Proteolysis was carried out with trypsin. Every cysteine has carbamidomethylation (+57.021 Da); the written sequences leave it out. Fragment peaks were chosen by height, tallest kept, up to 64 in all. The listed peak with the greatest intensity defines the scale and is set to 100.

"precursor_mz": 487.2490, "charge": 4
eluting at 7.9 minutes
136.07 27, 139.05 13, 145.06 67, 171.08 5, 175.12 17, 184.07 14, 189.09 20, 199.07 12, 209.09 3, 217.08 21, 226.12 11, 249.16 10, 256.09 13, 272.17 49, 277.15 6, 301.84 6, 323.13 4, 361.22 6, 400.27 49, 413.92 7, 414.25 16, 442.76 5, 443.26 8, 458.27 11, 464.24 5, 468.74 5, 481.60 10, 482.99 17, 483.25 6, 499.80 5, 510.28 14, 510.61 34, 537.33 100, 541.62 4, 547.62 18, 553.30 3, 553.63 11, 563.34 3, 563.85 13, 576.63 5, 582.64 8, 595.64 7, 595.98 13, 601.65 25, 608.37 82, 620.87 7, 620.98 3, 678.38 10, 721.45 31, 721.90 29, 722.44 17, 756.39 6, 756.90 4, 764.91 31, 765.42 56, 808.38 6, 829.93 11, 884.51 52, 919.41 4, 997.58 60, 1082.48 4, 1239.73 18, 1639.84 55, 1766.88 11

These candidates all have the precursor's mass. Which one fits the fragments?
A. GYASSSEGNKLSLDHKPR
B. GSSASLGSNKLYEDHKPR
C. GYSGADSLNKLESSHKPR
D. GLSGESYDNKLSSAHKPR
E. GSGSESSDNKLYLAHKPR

Option E. Ion matches (b and y): 4 for A, 5 for B, 4 for C, 5 for D and 17 for E.

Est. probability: 99%
Fragment assignments: b2 145.06; y1 175.12; b3-H2O 184.07; int SE-CO 189.09; int SE-H2O 199.07; int SE 217.08; int LY-CO 249.16; y2 272.17; int LY 277.15; y6 2+ 361.22; y3 400.27; y10 3+ 413.92; y7 2+ 442.76; precursor-NH3 4+ 482.99; precursor-NH3 4+ isotope 483.25; y13 3+ 510.28; y4 537.33; y14 3+ 553.30; y9 2+ 563.34; y5 608.37; y6 721.45; y13 2+ 764.91; y13 2+ isotope 765.42; y7 884.51; y8 997.58; y10 1239.73; y14-H2O 1639.84